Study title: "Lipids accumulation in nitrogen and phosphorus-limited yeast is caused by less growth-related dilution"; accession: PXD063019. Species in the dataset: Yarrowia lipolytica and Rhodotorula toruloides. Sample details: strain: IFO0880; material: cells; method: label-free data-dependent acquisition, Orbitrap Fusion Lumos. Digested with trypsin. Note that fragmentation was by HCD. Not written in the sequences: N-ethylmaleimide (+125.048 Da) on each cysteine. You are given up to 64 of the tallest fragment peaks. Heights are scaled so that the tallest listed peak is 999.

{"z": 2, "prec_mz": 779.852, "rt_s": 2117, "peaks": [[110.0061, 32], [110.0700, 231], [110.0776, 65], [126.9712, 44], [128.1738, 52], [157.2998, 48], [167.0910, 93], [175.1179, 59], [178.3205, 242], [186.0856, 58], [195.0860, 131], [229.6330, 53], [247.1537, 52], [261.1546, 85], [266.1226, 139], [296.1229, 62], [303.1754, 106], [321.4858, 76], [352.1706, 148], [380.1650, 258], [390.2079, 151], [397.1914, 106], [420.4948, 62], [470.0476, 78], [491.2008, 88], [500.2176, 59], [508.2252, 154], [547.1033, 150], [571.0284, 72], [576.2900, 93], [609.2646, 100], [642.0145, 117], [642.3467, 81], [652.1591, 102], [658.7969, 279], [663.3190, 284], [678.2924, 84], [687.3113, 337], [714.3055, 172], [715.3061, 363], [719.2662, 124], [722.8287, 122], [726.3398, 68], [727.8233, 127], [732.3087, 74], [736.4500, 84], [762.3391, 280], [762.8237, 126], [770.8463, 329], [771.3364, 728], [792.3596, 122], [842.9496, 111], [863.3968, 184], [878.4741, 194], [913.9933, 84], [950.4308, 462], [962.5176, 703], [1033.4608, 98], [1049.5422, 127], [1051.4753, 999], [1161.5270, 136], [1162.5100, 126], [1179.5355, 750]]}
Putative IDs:
1. NAGHQTSAESWGTGR, probability 0.99
Modifications: none | Calculated monoisotopic mass: 1557.6920 Da | Share of listed intensity explained: 61% | Bonds covered: 12 of 14 | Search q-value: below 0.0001 | Neutral mass: 1557.689 Da | Termini: one end was not made by the enzyme
Explained peaks: y1 = 175.1179; y4 = 390.2079; y5 = 576.2900; y6 = 663.3190; y7 = 792.3596; y8 = 863.3968; y9 = 950.4308; y10 = 1051.4753; y11 = 1179.5355; y12++ = 658.7969; y13++ = 687.3113; y14++ = 722.8287; b2 = 186.0856; b4 = 380.1650; b5 = 508.2252; b6 = 609.2646; y10-H2O = 1033.4608; y11-H2O = 1161.5270; y11-NH3 = 1162.5100; b5-NH3 = 491.2008; b7-H2O = 678.2924; a4 = 352.1706; prec-H2O++ = 770.8463; prec-NH3++ = 771.3364; internal GH-CO = 167.0910; internal GH = 195.0860; internal HQ = 266.1226; imm. H = 110.0700